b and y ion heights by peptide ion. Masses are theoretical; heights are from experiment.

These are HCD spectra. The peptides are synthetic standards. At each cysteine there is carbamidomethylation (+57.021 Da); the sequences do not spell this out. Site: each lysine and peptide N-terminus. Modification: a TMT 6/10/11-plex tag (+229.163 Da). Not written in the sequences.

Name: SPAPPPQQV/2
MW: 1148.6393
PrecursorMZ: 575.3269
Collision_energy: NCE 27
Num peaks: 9
246.1448 15 y2
317.2022 3 b1
471.2562 5 y4
485.2921 100 b3
568.3090 8 y5
582.3448 16 b4
665.3617 27 y6
679.3976 3 b5
904.5090 24 b7

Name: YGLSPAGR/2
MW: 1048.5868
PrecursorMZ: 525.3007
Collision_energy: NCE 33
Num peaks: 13
175.1190 100 y1
232.1404 8 y2
303.1775 3 y3
393.2336 41 b1
400.2303 21 y4
450.2550 22 b2
487.2623 22 y5
563.3391 42 b3
600.3464 10 y6
650.3711 85 b4
657.3679 57 y7
818.4610 31 b6
875.4824 27 b7

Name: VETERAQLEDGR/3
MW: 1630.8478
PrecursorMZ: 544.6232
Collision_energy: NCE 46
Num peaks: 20
175.1190 18 y1
232.1404 100 y2
329.2386 14 b1
347.1674 11 y3
422.7399 5 b5^2
458.2812 21 b2
472.7491 3 y8^2
476.2100 8 y4
522.2878 8 b7^2
559.3289 12 b3
578.8298 1 b8^2
587.7942 2 y10^2
589.2940 9 y5
643.3511 2 b9^2
652.3155 2 y11^2
688.3715 9 b4
700.8646 4 b10^2
717.3526 5 y6
729.3753 2 b11^2
788.3897 10 y7

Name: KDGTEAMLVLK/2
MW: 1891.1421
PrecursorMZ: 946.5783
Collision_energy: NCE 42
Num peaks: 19
376.2757 100 y1
489.3598 52 y2
495.2870 32 b5^2
530.8056 56 b6^2
587.4281 38 b1
588.4282 26 y3
596.3258 39 b7^2
701.5123 13 y4
702.4550 62 b2
759.4765 9 b3
832.5527 16 y5
860.5242 13 b4
989.5668 41 b5
1060.6039 38 b6
1190.7017 9 y9
1191.6444 40 b7
1304.7284 29 b8
1305.7285 15 y10
1403.7969 12 b9

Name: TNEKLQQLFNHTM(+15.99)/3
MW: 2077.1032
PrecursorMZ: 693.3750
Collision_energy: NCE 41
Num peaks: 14
166.0532 17 y1
267.1009 18 y2
331.2179 6 b1
404.1598 5 y3
445.2608 4 b2
466.2843 35 b4^2
522.8263 27 b5^2
574.3034 10 b3
586.8556 54 b6^2
650.8849 100 b7^2
707.4269 51 b8^2
780.9611 20 b9^2
837.9826 34 b10^2
1172.7040 3 b6

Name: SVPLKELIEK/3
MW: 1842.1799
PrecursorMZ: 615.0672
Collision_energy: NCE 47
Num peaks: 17
317.2022 100 b1
376.2757 36 y1
416.2707 51 b2
492.3363 9 b5^2
505.3183 27 y2
513.3234 3 b3
556.8576 20 b6^2
613.3997 10 b7^2
618.4024 18 y3
626.4075 10 b4
665.9391 2 y7^2
669.9417 2 b8^2
714.4655 12 y8^2
731.4865 14 y4
734.4630 2 b9^2
763.9998 1 y9^2
860.5291 10 y5

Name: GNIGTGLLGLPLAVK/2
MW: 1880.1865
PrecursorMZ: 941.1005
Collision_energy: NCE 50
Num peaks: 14
287.1917 46 b1
376.2757 35 y1
401.2346 100 b2
475.3441 14 y2
514.3187 26 b3
546.3813 10 y3
571.3401 28 b4
659.4653 2 y4
672.3878 21 b5
729.4092 56 b6
756.5181 6 y5
842.4933 26 b7
955.5774 7 b8
1012.5989 8 b9

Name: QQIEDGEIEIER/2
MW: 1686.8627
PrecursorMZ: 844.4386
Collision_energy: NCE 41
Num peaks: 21
175.1190 100 y1
304.1616 15 y2
358.2288 73 b1
417.2456 37 y3
486.2874 66 b2
546.2882 8 y4
599.3714 27 b3
659.3723 28 y5
728.4140 19 b4
788.4149 2 y6
843.4410 30 b5
845.4363 92 y7
900.4624 22 b6
960.4633 13 y8
1029.5050 45 b7
1089.5059 7 y9
1142.5891 6 b8
1202.5900 7 y10
1271.6317 6 b9
1330.6486 5 y11
1513.7583 5 b11

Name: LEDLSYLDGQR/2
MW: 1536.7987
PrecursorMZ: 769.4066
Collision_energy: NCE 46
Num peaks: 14
175.1190 77 y1
303.1775 5 y2
343.2543 29 b1
360.1990 100 y3
472.2969 20 b2
475.2259 4 y4
587.3238 83 b3
700.4079 22 b4
751.3734 2 y6
787.4399 20 b5
838.4053 3 y7
950.5032 3 b6
951.4894 9 y8
1066.5164 2 y9